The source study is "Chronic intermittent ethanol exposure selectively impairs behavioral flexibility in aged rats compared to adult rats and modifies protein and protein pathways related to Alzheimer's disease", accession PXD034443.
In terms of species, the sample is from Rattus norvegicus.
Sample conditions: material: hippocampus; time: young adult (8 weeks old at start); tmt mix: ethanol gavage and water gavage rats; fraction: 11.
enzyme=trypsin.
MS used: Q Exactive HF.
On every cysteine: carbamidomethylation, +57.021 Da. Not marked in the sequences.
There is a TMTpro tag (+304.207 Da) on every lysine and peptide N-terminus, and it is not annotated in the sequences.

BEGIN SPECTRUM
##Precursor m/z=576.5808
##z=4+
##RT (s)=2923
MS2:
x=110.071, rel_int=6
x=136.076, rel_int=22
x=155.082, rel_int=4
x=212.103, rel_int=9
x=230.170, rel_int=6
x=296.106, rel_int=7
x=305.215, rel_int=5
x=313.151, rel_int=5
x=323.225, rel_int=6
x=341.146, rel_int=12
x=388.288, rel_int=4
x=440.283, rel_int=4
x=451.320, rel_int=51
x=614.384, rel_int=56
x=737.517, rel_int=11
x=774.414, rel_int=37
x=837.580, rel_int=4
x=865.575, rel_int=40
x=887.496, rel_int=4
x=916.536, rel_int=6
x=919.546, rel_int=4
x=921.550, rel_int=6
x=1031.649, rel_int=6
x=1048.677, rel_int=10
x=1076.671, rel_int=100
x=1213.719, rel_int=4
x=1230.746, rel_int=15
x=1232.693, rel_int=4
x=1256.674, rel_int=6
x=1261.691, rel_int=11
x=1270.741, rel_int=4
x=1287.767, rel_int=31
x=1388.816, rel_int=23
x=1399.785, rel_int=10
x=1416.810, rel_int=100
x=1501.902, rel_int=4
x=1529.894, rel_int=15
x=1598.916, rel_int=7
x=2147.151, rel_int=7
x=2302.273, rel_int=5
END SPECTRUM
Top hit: KQPNPGGELCYK [almost certain]
Modifications: only the fixed ones | Monoisotopic mass: 2302.2925 Da | Error: +0.7 ppm | Explained intensity: 85% | Measured neutral mass: 2302.294 Da | Order taken from the database: P3-N4, P5-G6
Peak annotations: y1 = 451.320; y2 = 614.384; y3 = 774.414; y4 = 887.496; b1 = 737.517; b2 = 865.575; b4 = 1076.671; b6 = 1230.746; b7 = 1287.767; b8 = 1416.810; b9 = 1529.894; b6-NH3 = 1213.719; b7-NH3 = 1270.741; b8-NH3 = 1399.785; a2 = 837.580; a4 = 1048.677; a8 = 1388.816; a9 = 1501.902; int PG = 155.082; int PN = 212.103; int PGGE = 341.146; imm. Y = 136.076; tag ion = 305.215